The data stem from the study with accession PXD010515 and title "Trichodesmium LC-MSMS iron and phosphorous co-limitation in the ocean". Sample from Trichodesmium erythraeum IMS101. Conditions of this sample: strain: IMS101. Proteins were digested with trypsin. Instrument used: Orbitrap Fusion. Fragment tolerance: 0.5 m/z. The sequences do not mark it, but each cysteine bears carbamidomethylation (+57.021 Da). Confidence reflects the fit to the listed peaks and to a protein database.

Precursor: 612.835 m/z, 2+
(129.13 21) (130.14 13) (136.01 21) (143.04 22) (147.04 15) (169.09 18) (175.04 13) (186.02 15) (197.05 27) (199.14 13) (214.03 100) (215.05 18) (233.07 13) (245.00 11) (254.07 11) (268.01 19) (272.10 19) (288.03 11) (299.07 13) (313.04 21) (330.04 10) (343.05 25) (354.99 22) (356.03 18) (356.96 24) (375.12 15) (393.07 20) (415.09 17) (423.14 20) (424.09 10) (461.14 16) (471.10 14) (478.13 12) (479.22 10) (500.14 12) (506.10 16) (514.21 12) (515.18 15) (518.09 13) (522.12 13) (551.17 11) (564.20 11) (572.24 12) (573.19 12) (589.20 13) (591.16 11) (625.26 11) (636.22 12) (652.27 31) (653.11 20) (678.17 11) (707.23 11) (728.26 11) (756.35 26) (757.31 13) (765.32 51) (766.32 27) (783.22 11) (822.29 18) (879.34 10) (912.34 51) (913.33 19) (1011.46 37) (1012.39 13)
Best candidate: VNVFLNDYLK 99%
Modified residues: none; Elemental formula: C58H89N13O16; Calculated mass: 1223.6550 Da; Intensity explained: 38%; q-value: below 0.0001; Protein: GmrSD restriction endonucleases N-terminal domain-containing protein (Tery_4676, Q10VT2); Protein's organism: Trichodesmium erythraeum; Measured neutral mass: 1223.655 Da; Order not shown by the fragments: V1-N2, N6-D7, Y8-L9
Matched peaks: b2 at 214.03; y6 at 765.32; y7 at 912.34; y8 at 1011.46; y5 at 652.27; y6 iso1 at 766.32; b2-NH3 at 197.05; b3 at 313.04; imm(Y) at 136.01; y3 at 423.14; y7 iso1 at 913.33; y1 at 147.04; a2 at 186.02; y8 iso1 at 1012.39